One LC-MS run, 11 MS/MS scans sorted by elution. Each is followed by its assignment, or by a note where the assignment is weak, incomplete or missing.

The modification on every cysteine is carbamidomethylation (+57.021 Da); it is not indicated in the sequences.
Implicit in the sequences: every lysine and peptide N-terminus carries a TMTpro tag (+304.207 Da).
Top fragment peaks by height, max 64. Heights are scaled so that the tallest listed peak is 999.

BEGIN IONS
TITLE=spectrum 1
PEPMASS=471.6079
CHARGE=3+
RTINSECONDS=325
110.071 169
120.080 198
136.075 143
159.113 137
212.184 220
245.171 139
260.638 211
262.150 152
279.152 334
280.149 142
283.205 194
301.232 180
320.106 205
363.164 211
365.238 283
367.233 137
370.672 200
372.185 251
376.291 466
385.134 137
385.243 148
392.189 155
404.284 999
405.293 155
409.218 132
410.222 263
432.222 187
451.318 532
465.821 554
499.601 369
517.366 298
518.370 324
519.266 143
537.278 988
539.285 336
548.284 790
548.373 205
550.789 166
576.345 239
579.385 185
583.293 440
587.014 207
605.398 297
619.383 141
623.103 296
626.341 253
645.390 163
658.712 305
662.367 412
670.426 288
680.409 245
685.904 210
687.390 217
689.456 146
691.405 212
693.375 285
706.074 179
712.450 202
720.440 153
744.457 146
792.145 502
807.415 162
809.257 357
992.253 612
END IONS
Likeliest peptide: VLSNGVQFSR as its M+2 isotope 0.99
What each peak is:
262.150: y2
409.218: y3
537.278: y4
693.375: y6
807.415: y7
404.284: b1
517.366: b2
392.189: y3-NH3
519.266: y4-H2O
376.291: a1
363.164: internal QFS
372.185: internal LSNG
432.222: internal GVQF
120.080: immonium F
518.370: b2 iso1

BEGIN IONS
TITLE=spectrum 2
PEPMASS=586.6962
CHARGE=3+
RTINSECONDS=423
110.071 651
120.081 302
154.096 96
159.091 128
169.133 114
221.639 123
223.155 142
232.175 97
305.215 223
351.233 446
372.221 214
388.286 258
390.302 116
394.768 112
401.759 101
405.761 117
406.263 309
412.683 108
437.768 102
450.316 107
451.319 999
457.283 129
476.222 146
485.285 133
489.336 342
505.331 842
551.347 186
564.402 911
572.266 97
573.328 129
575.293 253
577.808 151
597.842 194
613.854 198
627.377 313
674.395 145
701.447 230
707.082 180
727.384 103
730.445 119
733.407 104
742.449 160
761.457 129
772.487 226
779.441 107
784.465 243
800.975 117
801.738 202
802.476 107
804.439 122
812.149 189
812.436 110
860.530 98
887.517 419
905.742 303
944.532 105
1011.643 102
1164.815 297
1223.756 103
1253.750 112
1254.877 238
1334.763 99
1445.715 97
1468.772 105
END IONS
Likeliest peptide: TVPVADGLHLK 0.99
What each peak is:
451.319: y1
564.402: y2
351.233: y3(2+)
1253.750: y9
627.377: y9(2+)
406.263: b1
505.331: b2
701.447: b4
772.487: b5
887.517: b6
944.532: b7
597.842: b9(2+)
485.285: y6-NH3(2+)
110.071: immonium H
305.215: cleaved tag

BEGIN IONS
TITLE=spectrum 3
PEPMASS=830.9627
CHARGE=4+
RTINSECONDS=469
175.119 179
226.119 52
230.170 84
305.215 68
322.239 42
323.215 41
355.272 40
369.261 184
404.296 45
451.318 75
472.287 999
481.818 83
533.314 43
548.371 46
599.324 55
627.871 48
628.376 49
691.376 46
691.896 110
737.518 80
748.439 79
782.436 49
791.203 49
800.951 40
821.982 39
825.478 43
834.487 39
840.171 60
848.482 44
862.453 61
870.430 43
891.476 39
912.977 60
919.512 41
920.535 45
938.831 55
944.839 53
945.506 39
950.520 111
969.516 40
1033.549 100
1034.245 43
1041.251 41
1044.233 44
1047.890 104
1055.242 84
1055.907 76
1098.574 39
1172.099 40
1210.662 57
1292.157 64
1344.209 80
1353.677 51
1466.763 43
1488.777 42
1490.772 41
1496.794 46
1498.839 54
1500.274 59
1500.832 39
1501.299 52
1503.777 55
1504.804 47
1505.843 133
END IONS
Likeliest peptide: KPQYEQLTAAGQGILSRPGEDPSLR as its M+1 isotope 0.90
What each peak is:
175.119: y1
472.287: y4
870.430: y8
862.453: y17(2+)
912.977: y18(2+)
969.516: y19(2+)
1033.549: y20(2+)
1292.157: y24(2+)
737.518: b1
369.261: b1(2+)
481.818: b3(2+)
627.871: b5(2+)
691.896: b6(2+)
748.439: b7(2+)
834.487: b9(2+)
825.478: b9-H2O(2+)
226.119: internal PQ
305.215: cleaved tag
628.376: b5(2+) iso1

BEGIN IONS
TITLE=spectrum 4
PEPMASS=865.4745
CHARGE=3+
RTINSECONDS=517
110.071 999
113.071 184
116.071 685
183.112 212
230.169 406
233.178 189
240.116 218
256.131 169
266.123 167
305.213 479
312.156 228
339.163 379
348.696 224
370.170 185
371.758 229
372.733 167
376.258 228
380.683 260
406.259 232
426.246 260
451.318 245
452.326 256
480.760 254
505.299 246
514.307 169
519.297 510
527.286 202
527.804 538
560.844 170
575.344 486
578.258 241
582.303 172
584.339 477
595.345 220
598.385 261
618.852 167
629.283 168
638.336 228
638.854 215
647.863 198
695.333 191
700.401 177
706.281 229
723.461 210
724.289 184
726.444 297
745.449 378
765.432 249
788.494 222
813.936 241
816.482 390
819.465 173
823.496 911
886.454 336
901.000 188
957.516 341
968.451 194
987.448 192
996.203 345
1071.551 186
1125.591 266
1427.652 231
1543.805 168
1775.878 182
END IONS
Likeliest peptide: AAQIGAHTLSGACLDPGAFK as its M+1 isotope 0.99
What each peak is:
451.318: y1
598.385: y2
726.444: y4
823.496: y5
575.344: b3
745.449: b5
816.482: b6
527.804: b8(2+)
584.339: b9(2+)
618.852: b10-H2O(2+)
788.494: a6
266.123: internal GAH
110.071: immonium H
305.213: cleaved tag

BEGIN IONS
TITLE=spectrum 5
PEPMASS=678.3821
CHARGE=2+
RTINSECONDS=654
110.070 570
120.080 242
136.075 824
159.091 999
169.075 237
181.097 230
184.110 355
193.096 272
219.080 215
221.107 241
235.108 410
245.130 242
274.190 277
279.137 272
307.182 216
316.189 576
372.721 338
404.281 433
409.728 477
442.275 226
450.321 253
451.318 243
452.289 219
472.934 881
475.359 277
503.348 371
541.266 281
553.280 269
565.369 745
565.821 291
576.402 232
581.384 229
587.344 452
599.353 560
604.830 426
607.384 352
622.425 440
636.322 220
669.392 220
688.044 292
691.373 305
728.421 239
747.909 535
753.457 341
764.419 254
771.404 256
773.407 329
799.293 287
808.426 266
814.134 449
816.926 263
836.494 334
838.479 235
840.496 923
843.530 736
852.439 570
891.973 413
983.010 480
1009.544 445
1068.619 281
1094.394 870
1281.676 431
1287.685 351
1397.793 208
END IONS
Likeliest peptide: no reliable match

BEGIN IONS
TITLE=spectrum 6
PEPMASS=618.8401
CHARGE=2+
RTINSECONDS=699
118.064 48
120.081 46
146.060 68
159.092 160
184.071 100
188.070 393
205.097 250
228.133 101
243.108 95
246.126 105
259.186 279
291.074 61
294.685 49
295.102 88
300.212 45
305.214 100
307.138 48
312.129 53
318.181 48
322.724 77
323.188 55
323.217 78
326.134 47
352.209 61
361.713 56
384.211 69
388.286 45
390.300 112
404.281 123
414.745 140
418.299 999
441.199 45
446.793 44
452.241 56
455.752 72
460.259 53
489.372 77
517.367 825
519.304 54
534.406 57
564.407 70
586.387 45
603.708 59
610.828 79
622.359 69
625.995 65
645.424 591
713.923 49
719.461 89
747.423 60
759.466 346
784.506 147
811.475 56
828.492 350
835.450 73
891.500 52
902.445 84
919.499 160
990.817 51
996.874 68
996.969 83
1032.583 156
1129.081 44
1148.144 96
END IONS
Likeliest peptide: LVQNCLW 0.99
What each peak is:
205.097: y1
318.181: y2
418.299: b1
517.367: b2
645.424: b3
759.466: b4
919.499: b5
1032.583: b6
390.300: a1
489.372: a2
891.500: a5
228.133: internal VQ
243.108: internal QN
159.092: immonium W
305.214: cleaved tag

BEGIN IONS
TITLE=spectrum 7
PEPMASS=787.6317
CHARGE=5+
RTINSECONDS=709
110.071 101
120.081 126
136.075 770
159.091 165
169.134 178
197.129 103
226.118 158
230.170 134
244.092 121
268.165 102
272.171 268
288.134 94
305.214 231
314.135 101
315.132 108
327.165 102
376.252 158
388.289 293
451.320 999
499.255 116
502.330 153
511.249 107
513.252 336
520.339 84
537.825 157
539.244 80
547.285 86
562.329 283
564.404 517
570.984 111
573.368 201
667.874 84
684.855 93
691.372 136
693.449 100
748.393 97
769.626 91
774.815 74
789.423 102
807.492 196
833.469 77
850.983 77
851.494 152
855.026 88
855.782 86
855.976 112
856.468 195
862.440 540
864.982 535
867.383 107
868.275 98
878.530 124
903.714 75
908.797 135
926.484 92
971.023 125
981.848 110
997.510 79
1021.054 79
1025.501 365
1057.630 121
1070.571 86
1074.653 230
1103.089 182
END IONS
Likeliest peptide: AWEGNYLASKPDTPQTSGTFVPVANELK as its M+1 isotope 0.99
What each peak is:
451.320: y1
564.404: y2
693.449: y3
807.492: y4
878.530: y5
1074.653: y7
537.825: y7(2+)
1103.089: y18(2+)
376.252: b1
562.329: b2
691.372: b3
748.393: b4
862.440: b5
1025.501: b6
864.982: b10(2+)
971.023: b12(2+)
1057.630: y7-NH3
855.976: b10-H2O(2+)
856.468: b10-NH3(2+)
997.510: a6
169.134: internal VP-CO
197.129: internal VP
226.118: internal PQ
244.092: internal NE
268.165: internal PVA
314.135: internal PDT
315.132: internal ANE
327.165: internal TPQ
502.330: internal SK-H2O
511.249: internal PVANE
520.339: internal SK
539.244: internal PDTPQ
120.081: immonium F
136.075: immonium Y
159.091: immonium W
305.214: cleaved tag

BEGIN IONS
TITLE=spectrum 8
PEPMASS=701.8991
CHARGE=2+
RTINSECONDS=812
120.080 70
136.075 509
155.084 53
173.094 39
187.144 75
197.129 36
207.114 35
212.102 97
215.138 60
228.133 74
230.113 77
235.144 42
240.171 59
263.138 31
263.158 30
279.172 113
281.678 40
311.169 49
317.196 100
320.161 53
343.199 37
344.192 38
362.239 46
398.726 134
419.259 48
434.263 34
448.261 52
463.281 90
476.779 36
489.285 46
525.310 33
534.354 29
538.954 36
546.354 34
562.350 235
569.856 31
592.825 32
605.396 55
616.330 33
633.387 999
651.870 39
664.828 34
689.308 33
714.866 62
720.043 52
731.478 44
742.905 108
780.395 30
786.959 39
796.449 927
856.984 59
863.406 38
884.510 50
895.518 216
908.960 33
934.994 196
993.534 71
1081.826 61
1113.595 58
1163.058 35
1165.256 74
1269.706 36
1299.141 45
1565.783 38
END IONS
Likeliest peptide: GTVAYVGATLF 0.99
What each peak is:
279.172: y2
362.239: b1
463.281: b2
562.350: b3
633.387: b4
796.449: b5
895.518: b6
534.354: a3
605.396: a4
187.144: internal TL-CO
197.129: internal TL-H2O
212.102: internal GAT-H2O
215.138: internal TL
228.133: internal VGA
230.113: internal GAT
235.144: internal YV-CO
263.138: internal YV
320.161: internal YVG
343.199: internal GATL
120.080: immonium F
136.075: immonium Y

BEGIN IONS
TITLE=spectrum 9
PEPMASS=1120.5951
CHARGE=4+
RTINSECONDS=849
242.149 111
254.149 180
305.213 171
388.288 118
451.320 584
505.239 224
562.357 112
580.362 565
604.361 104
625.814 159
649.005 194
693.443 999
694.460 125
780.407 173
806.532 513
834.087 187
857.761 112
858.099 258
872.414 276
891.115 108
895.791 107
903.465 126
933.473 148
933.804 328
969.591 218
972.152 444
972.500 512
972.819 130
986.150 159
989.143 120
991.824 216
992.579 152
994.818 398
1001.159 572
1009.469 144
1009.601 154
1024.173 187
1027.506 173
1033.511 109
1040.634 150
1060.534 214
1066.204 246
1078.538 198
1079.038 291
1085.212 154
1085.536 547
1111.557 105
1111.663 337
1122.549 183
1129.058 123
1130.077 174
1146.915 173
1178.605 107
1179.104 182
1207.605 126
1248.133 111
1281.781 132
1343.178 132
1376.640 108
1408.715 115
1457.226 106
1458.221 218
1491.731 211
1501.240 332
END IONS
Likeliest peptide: ESGYMHIQCTKPDTVGSALNDSPVGLAAYILEK as its M+2 isotope 0.95
What each peak is:
451.320: y1
580.362: y2
693.443: y3
806.532: y4
969.591: y5
1040.634: y6
1111.663: y7
1281.781: y9
872.414: b5
1009.469: b6
505.239: b6(2+)
1122.549: b7
625.814: b8(2+)
972.500: b11(2+)
1078.538: b13(2+)
1129.058: b14(2+)
1178.605: b15(2+)
834.087: b17(3+)
857.761: b18(3+)
933.473: b20(3+)
1457.226: b21(2+)
1066.204: b24(3+)
1085.212: b25(3+)
562.357: y2-H2O
604.361: y8-NH3(2+)
1491.731: b22-H2O(2+)
242.149: internal IQ
254.149: internal PVG
305.213: cleaved tag
858.099: b18(3+) iso1
933.804: b20(3+) iso1
1079.038: b13(2+) iso1
1179.104: b15(2+) iso1

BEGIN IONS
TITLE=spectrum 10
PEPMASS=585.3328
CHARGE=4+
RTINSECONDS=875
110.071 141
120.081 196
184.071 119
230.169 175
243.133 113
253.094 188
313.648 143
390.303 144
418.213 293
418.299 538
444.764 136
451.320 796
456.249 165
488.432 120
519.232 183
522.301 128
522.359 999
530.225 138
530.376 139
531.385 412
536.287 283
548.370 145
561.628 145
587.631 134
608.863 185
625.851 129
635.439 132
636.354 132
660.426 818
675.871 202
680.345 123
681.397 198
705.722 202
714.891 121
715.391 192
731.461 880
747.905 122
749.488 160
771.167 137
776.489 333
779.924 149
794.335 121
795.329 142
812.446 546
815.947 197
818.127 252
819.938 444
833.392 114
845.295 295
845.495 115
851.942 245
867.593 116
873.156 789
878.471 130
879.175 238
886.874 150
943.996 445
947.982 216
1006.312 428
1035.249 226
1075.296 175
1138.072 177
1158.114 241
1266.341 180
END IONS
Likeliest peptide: LLEALDEM[Oxidation]LTHDIAK as its M+2 isotope 0.95
What each peak is:
451.320: y1
522.359: y2
635.439: y3
418.299: b1
531.385: b2
660.426: b3
731.461: b4
390.303: a1
110.071: immonium H

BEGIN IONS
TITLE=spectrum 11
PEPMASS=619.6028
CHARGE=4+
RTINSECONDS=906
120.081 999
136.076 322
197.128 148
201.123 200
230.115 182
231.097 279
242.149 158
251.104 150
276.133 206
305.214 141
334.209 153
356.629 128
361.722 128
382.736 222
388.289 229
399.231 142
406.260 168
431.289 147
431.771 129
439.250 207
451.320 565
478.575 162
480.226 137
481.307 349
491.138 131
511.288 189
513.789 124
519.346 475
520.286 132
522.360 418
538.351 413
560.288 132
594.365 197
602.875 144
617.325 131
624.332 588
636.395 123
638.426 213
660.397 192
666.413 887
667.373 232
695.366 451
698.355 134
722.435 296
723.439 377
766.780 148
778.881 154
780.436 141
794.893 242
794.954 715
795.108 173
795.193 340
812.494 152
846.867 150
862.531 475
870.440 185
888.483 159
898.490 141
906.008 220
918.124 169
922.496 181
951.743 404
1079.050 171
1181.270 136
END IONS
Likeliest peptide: TLFPVVLEQLDDYNAK as its M+2 isotope 0.90
What each peak is:
451.320: y1
522.360: y2
636.395: y3
406.260: b1
519.346: b2
666.413: b3
862.531: b5
638.426: a3
120.081: immonium F
136.076: immonium Y
305.214: cleaved tag

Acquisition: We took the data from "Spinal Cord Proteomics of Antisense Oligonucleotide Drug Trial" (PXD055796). Sample origin: Homo sapiens. Sample details: run type: fraction series; material: spinal cord tissue; extract: high-pH reversed-phase peptide fraction; fraction: 06. Enzyme used for proteolysis: trypsin. Acquisition details: instrument Orbitrap Astral, fragmentation HCD.